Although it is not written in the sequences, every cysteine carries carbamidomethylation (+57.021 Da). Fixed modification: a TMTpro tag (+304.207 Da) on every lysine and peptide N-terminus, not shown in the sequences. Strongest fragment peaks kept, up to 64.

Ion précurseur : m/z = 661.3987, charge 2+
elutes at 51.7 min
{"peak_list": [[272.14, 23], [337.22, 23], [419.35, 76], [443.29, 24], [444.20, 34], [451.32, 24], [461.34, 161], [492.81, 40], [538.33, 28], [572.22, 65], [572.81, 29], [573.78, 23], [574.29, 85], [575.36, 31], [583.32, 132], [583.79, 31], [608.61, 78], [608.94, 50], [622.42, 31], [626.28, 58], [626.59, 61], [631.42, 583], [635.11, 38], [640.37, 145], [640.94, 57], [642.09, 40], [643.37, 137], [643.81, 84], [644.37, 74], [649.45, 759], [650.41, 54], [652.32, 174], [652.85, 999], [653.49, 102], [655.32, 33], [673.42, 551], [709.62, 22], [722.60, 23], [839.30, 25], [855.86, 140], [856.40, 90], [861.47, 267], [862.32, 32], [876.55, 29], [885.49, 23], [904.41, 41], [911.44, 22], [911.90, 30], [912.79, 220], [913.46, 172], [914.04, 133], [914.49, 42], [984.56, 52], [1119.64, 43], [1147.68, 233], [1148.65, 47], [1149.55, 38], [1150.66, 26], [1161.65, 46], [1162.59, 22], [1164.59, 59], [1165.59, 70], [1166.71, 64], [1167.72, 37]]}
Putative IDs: {"RPDVIVYR": 0.98}
Modified residues: only the fixed ones
Elemental formula: C54[13C]7H101N15[15N]2O15
Precursor mass error: -0.8 ppm
Intensity explained: 48%
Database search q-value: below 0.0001
Protein: Putative restriction endonuclease domain-containing protein (KY5_5110c, A0A291QEZ1)
Fragment annotation: y3-H2O (419.35) | b1 (461.34) | b7++ (574.29) | y5 (649.45) | y5 isotope (650.41) | precursor-H2O++ (652.85) | b3-H2O (655.32) | b3 (673.42) | y7 (861.47) | y7 isotope (862.32) | b5 (885.49) | b6 (984.56) | b7 (1147.68) | b7 isotope (1148.65)

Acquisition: Species: Streptomyces formicae. Sample conditions: material: whole-cell biomass; medium: SFM agar; time: 5 days growth. The enzyme used for digestion was trypsin. The mass spectrometer used was Orbitrap Eclipse, with CID as the fragmentation method. MS2 resolution: low (0.5 m/z tolerance).